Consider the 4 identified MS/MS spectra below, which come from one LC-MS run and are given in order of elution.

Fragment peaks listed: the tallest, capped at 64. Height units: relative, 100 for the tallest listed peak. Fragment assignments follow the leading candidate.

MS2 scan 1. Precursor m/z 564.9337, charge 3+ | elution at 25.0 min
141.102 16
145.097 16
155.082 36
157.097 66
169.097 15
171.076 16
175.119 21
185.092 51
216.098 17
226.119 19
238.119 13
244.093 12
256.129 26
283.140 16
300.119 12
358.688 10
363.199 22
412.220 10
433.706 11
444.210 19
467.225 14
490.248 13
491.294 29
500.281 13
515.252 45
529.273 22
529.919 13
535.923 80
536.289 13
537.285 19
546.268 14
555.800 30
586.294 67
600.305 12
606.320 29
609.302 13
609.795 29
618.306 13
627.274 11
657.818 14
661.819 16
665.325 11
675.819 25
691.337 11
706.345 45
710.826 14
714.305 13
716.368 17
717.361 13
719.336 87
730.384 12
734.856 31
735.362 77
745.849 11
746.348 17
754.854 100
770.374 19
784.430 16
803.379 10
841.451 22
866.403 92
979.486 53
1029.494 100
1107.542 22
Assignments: 175.119 -> y1, 363.199 -> y3, 491.294 -> y4, 606.320 -> y5, 735.362 -> y6, 866.403 -> y7, 433.706 -> y7++, 979.486 -> y8, 490.248 -> y8++, 1107.542 -> y9, 618.306 -> y10++, 675.819 -> y11++, 719.336 -> y12++, 754.854 -> y13++, 803.379 -> y14++, 535.923 -> y14+++, 185.092 -> b2, 256.129 -> b3, 714.305 -> b7, 609.302 -> y10-H2O++, 609.795 -> y10-NH3++, 710.826 -> y12-NH3++, 745.849 -> y13-H2O++, 746.348 -> y13-NH3++, 238.119 -> b3-H2O, 157.097 -> a2, 141.102 -> internal-PA-CO, 169.097 -> internal-PA, 216.098 -> internal-DQ-CO, 244.093 -> internal-DQ, 627.274 -> internal-PASDQQ
Ranked matches:
1. SPASDQQLMEDKTSR (confidence 99%)
Elemental formula: C67H113N21O28S
Bond coverage: 13 of 14
Precursor neutral mass: 1691.779 Da

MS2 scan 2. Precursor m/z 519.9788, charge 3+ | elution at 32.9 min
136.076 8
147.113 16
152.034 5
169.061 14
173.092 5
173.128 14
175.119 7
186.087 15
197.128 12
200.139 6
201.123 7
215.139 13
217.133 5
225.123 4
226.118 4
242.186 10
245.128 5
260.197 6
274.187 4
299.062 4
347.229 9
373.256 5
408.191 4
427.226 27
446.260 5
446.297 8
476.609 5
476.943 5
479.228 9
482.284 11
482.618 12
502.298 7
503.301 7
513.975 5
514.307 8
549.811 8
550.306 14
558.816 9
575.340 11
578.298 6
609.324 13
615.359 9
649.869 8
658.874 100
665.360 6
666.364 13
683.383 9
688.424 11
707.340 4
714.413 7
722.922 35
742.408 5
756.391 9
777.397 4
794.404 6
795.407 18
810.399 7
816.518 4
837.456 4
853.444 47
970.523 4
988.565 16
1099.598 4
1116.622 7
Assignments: 147.113 -> y1, 260.197 -> y2, 347.229 -> y3, 446.297 -> y4, 575.340 -> y5, 688.424 -> y6, 816.518 -> y7, 988.565 -> y9, 1116.622 -> y10, 558.816 -> y10++, 615.359 -> y11++, 658.874 -> y12++, 722.922 -> y13++, 482.284 -> y13+++, 242.186 -> b2, 742.408 -> b7, 649.869 -> b12++, 215.139 -> y4-NH3++, 1099.598 -> y10-NH3, 549.811 -> y10-H2O++, 550.306 -> y10-NH3++, 714.413 -> y13-NH3++, 513.975 -> parent-H2O+++, 514.307 -> parent-NH3+++, 173.128 -> internal-SL-CO, 186.087 -> internal-QG, 201.123 -> internal-SL, 482.618 -> y13+++ iso1
Ranked matches:
1. LKSLQGDKLEVSLK (confidence 99%)
Elemental formula: C69H124N18O22
Bond coverage: 12 of 13
Precursor neutral mass: 1556.915 Da
Probably mixed in: EIEYEVVR [z=2] - 175.119 -> y1, 274.187 -> y2, 373.256 -> y3, 502.298 -> y4, 665.360 -> y5, 794.404 -> y6

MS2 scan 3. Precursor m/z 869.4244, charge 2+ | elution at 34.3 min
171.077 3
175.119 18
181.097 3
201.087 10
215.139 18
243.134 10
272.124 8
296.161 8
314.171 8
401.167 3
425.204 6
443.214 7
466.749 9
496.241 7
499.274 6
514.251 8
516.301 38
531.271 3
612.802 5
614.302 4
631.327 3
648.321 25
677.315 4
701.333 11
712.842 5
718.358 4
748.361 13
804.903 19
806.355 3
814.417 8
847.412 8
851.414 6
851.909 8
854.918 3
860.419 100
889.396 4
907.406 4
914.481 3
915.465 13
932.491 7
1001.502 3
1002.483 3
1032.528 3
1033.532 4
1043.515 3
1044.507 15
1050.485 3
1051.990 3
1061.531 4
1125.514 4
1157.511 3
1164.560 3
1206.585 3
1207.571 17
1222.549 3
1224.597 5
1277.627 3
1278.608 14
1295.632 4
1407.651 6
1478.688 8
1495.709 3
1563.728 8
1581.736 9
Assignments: 175.119 -> y1, 516.301 -> y4, 631.327 -> y5, 718.358 -> y6, 932.491 -> y8, 466.749 -> y8++, 1061.531 -> y9, 531.271 -> y9++, 1224.597 -> y10, 612.802 -> y10++, 1295.632 -> y11, 648.321 -> y11++, 712.842 -> y12++, 1495.709 -> y13, 748.361 -> y13++, 804.903 -> y14++, 243.134 -> b2, 314.171 -> b3, 443.214 -> b4, 514.251 -> b5, 677.315 -> b6, 806.355 -> b7, 907.406 -> b8, 1222.549 -> b11, 1563.728 -> b14, 499.274 -> y4-NH3, 614.302 -> y5-NH3, 701.333 -> y6-NH3, 814.417 -> y7-NH3, 914.481 -> y8-H2O, 915.465 -> y8-NH3, 1043.515 -> y9-H2O, 1044.507 -> y9-NH3, 1206.585 -> y10-H2O, 1207.571 -> y10-NH3, 1277.627 -> y11-H2O, 1278.608 -> y11-NH3, 1478.688 -> y13-NH3, 296.161 -> b3-H2O, 425.204 -> b4-H2O, 496.241 -> b5-H2O, 889.396 -> b8-H2O, 1002.483 -> b9-H2O, 215.139 -> a2, 860.419 -> parent-H2O++, 201.087 -> internal-AE, 272.124 -> internal-AEA
Ranked matches:
1. EIAEAYETLSDANRR (confidence 99%)
Elemental formula: C72H116N22O28
Bond coverage: 12 of 14
Precursor neutral mass: 1736.834 Da

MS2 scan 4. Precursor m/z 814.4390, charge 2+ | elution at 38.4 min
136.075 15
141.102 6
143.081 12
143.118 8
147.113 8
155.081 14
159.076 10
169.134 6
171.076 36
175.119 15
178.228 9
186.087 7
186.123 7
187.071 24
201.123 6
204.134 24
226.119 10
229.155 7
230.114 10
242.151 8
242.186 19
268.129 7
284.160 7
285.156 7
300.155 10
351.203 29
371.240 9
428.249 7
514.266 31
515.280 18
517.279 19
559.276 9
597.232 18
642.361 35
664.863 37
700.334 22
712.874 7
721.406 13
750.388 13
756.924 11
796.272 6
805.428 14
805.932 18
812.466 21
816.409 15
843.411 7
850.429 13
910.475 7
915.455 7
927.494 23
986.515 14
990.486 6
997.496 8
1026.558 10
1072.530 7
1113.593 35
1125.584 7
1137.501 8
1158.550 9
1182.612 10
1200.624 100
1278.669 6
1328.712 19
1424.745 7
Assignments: 147.113 -> y1, 204.134 -> y2, 351.203 -> y3, 514.266 -> y4, 642.361 -> y5, 812.466 -> y7, 927.494 -> y8, 1026.558 -> y9, 1113.593 -> y10, 1200.624 -> y11, 1328.712 -> y12, 664.863 -> y12++, 721.406 -> y13++, 756.924 -> y14++, 187.071 -> b2, 300.155 -> b3, 428.249 -> b4, 515.280 -> b5, 816.409 -> b8, 986.515 -> b10, 1424.745 -> b13, 712.874 -> b13++, 186.123 -> y2-H2O, 910.475 -> y8-NH3, 1182.612 -> y11-H2O, 159.076 -> a2, 805.428 -> parent-H2O++, 805.932 -> parent-NH3++, 242.186 -> internal-LK, 136.075 -> Imm-Y
Ranked matches:
1. DALKSSVDAVKYFGK (confidence 99%)
Elemental formula: C74H118N18O23
Bond coverage: 13 of 14
Precursor neutral mass: 1626.863 Da

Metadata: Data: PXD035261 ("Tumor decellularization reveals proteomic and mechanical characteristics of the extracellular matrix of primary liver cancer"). The sample was prepared from Homo sapiens. The study characterizes the extracellular matrix of primary liver cancers (hepatocellular carcinoma and cholangiocarcinoma) by decellularizing tumor and adjacent liver tissue and profiling the matrix proteome, alongside mechanical testing. Tumor and adjacent non-tumor matrix scaffolds from patients were analyzed by label-free proteomics, some with repeat injections. Protein digestion was performed with trypsin. Acquisition: HCD on Orbitrap Fusion Lumos.